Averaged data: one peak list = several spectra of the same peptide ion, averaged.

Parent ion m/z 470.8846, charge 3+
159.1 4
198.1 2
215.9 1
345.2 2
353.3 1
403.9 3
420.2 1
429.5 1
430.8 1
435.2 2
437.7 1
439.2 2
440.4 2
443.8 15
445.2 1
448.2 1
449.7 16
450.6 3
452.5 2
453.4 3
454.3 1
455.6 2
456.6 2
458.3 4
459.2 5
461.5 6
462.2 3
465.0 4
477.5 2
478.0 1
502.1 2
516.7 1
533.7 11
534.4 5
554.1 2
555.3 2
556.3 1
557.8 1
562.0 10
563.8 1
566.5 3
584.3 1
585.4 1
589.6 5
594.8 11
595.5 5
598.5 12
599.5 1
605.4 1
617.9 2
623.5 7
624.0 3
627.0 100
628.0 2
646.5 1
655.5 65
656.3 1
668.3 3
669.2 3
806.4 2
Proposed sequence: TGGEIFHDM[Oxidation]M[Oxidation]LK - 99%
PTMs: oxidation on M9 and oxidation on M10
Chemical formula: C60H95N15O20S2
Theoretical neutral mass: 1409.6319 Da
Backbone bonds with an ion: 7 of 11
Protein: Acetolactate synthase, mitochondrial (ilv1, P36620)
Position in protein: 88-99
Organism: Schizosaccharomyces pombe
Fragment assignments: b2 (159.1); y6^2 (403.9); b5 (458.3); precursor-18^3 (465.0); y7^2 (477.5); y8^2 (533.7); y9^2 (598.5); y10^2 (627.0); y11^2 (655.5); y5 (669.2)

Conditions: The sample was sourced from Schizosaccharomyces pombe. Fragmentation | CID. Fragment tolerance: 0.5 m/z.